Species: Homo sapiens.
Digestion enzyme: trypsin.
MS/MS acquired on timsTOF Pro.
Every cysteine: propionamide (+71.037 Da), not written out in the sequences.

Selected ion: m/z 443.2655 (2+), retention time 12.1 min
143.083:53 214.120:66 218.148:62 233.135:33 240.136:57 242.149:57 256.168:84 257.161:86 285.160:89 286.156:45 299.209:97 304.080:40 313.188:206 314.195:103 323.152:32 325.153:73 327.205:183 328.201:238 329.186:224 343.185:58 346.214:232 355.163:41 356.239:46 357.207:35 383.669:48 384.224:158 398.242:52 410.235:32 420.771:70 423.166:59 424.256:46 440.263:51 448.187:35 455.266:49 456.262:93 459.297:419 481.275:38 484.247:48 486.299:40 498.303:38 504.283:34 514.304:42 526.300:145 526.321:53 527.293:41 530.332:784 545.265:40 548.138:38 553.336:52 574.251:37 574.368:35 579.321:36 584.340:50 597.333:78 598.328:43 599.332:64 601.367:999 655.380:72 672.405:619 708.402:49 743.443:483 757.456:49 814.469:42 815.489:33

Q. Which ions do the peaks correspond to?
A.
mz,ion
143.08,b2
214.12,b3
218.15,y2
242.15,internal LQ
256.17,internal AAL
257.16,y5-17^2
285.16,b4
313.19,internal ALQ
327.21,internal AAAL
328.20,y3-18
329.19,y3-17
346.21,y3
384.22,internal AALQ
459.30,y4
530.33,y5
584.34,y6-17
601.37,y6
655.38,y7-17
672.41,y7
743.44,y8
814.47,y9

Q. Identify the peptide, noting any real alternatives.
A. AAAAAALQAK (0.99)